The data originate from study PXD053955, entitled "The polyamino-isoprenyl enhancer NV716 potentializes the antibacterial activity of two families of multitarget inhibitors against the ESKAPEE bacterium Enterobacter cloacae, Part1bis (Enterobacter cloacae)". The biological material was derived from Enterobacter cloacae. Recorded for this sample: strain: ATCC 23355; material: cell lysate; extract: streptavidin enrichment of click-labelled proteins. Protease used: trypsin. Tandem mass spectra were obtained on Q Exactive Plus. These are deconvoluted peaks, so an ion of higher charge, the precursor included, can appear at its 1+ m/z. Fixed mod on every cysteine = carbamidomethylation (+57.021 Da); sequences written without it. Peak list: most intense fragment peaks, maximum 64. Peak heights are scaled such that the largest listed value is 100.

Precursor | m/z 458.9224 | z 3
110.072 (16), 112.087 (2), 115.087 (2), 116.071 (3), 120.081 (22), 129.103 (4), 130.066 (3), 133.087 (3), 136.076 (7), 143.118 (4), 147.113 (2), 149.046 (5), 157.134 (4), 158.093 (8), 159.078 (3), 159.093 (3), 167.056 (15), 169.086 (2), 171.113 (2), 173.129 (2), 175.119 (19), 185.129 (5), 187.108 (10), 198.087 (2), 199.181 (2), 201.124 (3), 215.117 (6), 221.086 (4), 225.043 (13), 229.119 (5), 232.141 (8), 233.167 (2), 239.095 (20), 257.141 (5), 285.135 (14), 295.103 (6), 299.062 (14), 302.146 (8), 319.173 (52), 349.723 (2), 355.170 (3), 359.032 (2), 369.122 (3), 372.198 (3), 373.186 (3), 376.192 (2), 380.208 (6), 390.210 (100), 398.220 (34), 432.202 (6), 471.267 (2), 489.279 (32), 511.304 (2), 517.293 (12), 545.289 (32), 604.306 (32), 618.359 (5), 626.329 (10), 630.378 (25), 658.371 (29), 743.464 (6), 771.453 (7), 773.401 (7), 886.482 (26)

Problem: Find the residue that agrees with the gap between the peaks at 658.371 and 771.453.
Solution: The peaks are 113.082 apart, matching leucine or isoleucine (L/I) with residue mass 113.084.

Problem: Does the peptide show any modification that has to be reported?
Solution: No modification to report.

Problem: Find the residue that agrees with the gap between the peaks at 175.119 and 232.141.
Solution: The interval measures 57.022 and matches glycine (G), residue mass 57.021.

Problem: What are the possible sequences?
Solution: {"LFHFILDVASGR": "99%"}

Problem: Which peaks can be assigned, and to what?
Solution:
390.21  y4+
319.17  y3+
398.22  b3+
489.28  y5+
545.29  b4+
604.31  y6+
658.37  b5+
886.48  b7+
630.38  a5+
120.08  imm F
175.12  y1+
110.07  imm H
285.14  internal FH
517.29  a4+
232.14  y2+
302.15  y3-NH3+
158.09  y1-NH3+
771.45  b6+
432.20  internal FHF
743.46  a6+
215.12  y2-NH3+
380.21  b3-H2O+
257.14  internal FH-CO
229.12  internal LD
143.12  internal VA-CO
372.20  y4-H2O+
373.19  y4-NH3+
159.08  internal AS
201.12  internal LD-CO
233.17  a2+
511.30  internal HFIL
471.27  y5-H2O+
112.09  imm R-NH3
171.11  internal VA

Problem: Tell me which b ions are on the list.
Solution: b3, b4, b5, b6 and b7.

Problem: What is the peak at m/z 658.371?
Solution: The ion at m/z 658.371 is b5+, corresponding to the first 5 residues (LFHFI), charge 1+.

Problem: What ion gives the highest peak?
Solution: The m/z 390.210 peak is y4+, meaning the last 4 residues (ASGR), charge 1+.